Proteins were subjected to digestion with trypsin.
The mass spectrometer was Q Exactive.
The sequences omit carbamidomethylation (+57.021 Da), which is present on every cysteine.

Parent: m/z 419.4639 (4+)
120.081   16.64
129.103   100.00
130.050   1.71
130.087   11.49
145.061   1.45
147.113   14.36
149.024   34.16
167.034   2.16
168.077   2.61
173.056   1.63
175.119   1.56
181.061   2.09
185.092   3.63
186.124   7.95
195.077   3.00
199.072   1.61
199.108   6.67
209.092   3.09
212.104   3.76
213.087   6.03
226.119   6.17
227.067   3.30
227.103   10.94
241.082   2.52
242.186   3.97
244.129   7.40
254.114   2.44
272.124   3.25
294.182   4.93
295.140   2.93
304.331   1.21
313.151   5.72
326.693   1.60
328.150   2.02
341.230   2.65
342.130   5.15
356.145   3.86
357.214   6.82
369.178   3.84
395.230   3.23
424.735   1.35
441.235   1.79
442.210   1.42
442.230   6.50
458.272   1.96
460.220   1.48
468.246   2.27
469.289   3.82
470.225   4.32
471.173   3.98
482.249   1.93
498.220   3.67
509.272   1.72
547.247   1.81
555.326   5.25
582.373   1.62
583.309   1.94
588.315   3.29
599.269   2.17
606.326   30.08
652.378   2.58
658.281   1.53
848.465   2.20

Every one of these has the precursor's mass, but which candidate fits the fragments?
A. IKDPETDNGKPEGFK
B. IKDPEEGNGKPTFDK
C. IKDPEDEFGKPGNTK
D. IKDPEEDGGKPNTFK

Chosen: D (IKDPEEDGGKPNTFK). b and y ions with a match: 6 for A, 6 for B, 6 for C and 11 for D.

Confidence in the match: secure
Annotation: 120.081 is immonium F, 129.103 is y1-H2O, 130.087 is y1-NH3, 147.113 is y1, 242.186 is b2, 294.182 is y2, 295.140 is internal PNT-H2O, 313.151 is internal PNT, 342.130 is internal DPE, 356.145 is internal PEE, 357.214 is b3, 395.230 is y3, 424.735 is y8²⁺, 460.220 is internal PNTF, 470.225 is internal KDPE, 471.173 is internal DPEE, 482.249 is y9²⁺, 509.272 is y4, 583.309 is b5, 588.315 is y5-H2O, 606.326 is y5, 848.465 is y8